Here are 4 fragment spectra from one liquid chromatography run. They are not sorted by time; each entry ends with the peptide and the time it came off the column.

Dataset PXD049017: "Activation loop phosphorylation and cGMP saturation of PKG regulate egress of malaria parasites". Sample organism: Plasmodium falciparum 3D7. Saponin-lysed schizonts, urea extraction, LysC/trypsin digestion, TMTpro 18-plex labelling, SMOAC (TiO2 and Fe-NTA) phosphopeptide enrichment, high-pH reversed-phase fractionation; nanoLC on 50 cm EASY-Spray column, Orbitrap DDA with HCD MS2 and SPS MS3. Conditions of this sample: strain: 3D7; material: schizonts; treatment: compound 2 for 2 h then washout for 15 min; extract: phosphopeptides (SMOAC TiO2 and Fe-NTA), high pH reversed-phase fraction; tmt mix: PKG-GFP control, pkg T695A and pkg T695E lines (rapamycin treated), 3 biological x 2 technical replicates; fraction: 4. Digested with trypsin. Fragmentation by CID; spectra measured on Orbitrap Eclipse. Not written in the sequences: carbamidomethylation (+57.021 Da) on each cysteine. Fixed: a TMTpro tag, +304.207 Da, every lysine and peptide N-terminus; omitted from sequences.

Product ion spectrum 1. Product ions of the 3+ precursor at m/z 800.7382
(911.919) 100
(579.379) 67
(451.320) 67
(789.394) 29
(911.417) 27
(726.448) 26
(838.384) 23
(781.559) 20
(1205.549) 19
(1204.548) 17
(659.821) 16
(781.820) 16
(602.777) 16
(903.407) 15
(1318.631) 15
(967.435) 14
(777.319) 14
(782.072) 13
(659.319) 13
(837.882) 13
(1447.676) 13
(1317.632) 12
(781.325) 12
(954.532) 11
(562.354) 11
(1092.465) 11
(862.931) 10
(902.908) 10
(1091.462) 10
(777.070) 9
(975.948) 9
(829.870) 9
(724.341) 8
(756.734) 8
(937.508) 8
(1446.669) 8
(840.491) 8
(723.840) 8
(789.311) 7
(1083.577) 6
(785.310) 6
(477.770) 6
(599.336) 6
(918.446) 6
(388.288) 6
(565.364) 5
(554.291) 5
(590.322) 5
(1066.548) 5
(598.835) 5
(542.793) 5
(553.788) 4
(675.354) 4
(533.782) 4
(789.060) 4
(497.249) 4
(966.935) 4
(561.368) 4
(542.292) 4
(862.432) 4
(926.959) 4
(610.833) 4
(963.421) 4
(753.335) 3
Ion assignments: 451.320 y1+ +K, 579.379 y2+ +Q, 726.448 y3+ +F, 840.491 y4+ +N, 954.532 y5+ +N, 477.770 y5++, 1083.577 y6+ +E, 542.292 y6++, 598.835 y7++ +L, 1091.462 b6+, 1204.548 b7+ +L, 1317.632 b8+ +L, 1446.669 b9+ +E, 561.368 y2-H2O+, 562.354 y2-NH3+, 937.508 y5-NH3+, 1066.548 y6-NH3+, 533.782 y6-NH3++, 590.322 y7-NH3++, 542.793 y6++ 13C, 599.336 y7++ 13C, 1092.465 b6+ 13C, 1205.549 b7+ 13C, 1318.631 b8+ 13C, 1447.676 b9+ 13C
Possible sequences: {"DLS(+79.97)FDELLENNFQK": 0.99}
Retention time: 142.6 min

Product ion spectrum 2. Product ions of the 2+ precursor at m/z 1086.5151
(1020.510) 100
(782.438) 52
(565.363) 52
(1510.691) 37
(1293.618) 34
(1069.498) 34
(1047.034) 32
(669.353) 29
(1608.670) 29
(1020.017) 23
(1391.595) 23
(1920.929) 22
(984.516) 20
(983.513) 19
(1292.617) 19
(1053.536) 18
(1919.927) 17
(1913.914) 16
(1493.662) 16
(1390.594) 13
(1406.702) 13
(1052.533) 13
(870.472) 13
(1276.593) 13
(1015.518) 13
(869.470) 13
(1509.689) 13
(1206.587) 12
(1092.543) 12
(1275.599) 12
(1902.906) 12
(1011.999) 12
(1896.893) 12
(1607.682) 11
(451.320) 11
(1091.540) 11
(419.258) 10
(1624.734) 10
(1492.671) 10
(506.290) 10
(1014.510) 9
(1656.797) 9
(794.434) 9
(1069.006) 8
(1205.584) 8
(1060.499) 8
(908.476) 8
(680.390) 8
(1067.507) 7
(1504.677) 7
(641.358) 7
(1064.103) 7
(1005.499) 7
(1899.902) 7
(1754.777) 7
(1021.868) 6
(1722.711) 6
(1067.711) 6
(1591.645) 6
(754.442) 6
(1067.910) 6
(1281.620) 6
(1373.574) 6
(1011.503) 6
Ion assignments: 451.320 y1+ +K, 565.363 y2+ +N, 680.390 y3+ +D, 794.434 y4+ +N, 908.476 y5+ +N, 1390.594 y9+, 419.258 b1+ +N, 506.290 b2+ +S, 669.353 b3+ +Y, 782.438 b4+ +I, 869.470 b5+ +S, 983.513 b6+ +N, 1005.499 y6-NH3+, 1091.540 y7-H3PO4+, 1205.584 y8-H3PO4+, 1292.617 y9-H3PO4+, 1373.574 y9-NH3+, 1052.533 b7-H3PO4+, 1509.689 b11-H3PO4+, 641.358 a3+, 754.442 a4+, 870.472 b5+ 13C, 984.516 b6+ 13C, 1092.543 y7-H3PO4+ 13C
Possible sequences: {"NSYISNS(+79.97)NNNDNK": 0.99}
Retention time: 49.6 min

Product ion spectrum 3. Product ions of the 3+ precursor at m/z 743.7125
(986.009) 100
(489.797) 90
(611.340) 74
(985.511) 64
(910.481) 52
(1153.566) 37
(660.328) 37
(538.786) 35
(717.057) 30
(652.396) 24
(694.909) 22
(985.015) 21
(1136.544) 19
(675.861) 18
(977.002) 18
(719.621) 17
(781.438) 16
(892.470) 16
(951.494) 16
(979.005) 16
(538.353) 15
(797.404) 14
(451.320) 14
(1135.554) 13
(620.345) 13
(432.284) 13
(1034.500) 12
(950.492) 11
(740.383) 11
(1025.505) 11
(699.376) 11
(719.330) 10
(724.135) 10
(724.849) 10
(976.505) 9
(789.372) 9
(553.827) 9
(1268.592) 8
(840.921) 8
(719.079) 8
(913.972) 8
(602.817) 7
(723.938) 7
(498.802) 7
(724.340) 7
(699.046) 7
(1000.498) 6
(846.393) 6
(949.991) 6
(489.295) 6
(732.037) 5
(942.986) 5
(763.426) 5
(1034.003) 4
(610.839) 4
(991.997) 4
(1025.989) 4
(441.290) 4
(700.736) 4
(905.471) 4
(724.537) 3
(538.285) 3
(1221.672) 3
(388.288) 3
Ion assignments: 451.320 y1+ +K, 538.353 y2+ +S, 652.396 y3+ +N, 781.438 y4+ +E, 910.481 y5+ +E, 1025.505 y6+ +D, 1153.566 y7+ +Q, 1268.592 y8+ +D, 538.786 b4++, 602.817 b5++ +Q, 660.328 b6++ +D, 724.849 b7++ +E, 789.372 b8++ +E, 846.393 b9++ +N, 763.426 y4-H2O+, 892.470 y5-H2O+, 1135.554 y7-H2O+, 1136.544 y7-NH3+, 432.284 b3-H3PO4++, 489.797 b4-H3PO4++, 553.827 b5-H3PO4++, 1221.672 b6-H3PO4+, 611.340 b6-H3PO4++, 675.861 b7-H3PO4++, 740.383 b8-H3PO4++, 797.404 b9-H3PO4++, 840.921 b10-H3PO4++
Possible sequences: {"GKS(+79.97)DQDEENSK": 0.98}
Retention time: 33.6 min

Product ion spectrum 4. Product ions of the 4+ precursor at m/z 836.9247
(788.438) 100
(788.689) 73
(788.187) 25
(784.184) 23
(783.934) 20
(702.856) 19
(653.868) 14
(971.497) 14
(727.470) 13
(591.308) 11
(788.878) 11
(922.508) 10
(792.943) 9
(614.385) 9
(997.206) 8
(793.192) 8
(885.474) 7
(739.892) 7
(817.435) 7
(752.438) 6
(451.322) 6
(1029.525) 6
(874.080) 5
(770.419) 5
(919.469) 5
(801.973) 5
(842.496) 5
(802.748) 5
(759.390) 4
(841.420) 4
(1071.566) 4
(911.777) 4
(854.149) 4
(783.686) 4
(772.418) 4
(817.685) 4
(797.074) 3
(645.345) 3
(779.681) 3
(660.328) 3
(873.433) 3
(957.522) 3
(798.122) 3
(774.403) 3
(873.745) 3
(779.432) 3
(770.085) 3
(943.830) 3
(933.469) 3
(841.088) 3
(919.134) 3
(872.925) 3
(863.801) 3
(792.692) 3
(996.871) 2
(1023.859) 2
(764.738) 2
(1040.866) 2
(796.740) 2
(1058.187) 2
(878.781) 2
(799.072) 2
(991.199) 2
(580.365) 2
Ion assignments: 451.322 y1+ +K, 614.385 y2+ +Y, 727.470 y3+ +I, 842.496 y4+ +D, 957.522 y5+ +D, 1071.566 y6+ +N, 752.438 y7++ +K, 801.973 y8++ +V, 885.474 y9++ +S(+79.97), 971.497 y11++ +GD, 591.308 b3+ +NGD, 645.345 b6++ +S(+79.97)VK, 796.740 b13+++, 922.508 y11-H3PO4++, 660.328 b4-H3PO4+, 797.074 b13+++ 13C
Possible sequences: {"NGDS(+79.97)VKNGDS(+79.97)VKNDDIYK": 0.99}
Retention time: 74.2 min